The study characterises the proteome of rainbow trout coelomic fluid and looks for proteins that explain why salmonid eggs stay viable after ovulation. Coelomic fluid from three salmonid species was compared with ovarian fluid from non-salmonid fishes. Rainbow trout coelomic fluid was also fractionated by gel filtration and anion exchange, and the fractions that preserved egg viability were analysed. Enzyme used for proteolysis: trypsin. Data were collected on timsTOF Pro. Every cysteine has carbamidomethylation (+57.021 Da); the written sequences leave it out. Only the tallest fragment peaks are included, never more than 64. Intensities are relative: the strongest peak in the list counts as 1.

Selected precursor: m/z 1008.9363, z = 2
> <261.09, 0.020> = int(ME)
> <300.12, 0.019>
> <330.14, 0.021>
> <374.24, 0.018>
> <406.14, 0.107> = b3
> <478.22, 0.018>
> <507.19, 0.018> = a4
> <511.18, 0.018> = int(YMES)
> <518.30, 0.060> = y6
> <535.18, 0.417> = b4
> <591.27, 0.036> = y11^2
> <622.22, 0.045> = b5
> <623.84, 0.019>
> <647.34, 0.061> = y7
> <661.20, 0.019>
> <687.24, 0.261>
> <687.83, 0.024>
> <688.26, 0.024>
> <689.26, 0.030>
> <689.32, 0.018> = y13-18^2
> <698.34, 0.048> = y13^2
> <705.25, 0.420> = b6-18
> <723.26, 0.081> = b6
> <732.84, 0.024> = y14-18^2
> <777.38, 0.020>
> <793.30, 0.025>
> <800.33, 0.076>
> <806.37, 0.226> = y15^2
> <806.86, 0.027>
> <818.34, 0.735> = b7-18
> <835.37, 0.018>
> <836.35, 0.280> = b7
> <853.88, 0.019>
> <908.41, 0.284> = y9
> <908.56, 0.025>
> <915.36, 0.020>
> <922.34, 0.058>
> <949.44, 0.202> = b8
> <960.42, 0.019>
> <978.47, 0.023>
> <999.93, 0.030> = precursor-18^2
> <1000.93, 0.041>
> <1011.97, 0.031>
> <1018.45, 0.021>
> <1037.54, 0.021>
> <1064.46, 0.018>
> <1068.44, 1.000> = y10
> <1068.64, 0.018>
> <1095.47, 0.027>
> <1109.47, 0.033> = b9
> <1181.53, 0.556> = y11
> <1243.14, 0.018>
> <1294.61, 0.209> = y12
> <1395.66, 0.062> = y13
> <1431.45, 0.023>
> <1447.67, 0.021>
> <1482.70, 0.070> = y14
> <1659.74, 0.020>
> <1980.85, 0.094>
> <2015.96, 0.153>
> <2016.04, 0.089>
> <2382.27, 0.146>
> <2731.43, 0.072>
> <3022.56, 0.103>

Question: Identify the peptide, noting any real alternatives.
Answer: (-17.03)-QYMESTLICTCEGASGVK
Assignment confidence: almost certain

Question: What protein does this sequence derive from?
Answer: Fibronectin (A0A8C2EHL3, Cyprinus carpio), residues 72 to 89; number of other genes with the same peptide: 25.

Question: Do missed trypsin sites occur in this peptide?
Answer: Missed cleavages: none.

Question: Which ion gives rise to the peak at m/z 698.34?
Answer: m/z 698.34, ion y13^2, the last 13 residues (TLICTCEGASGVK), charge 2+.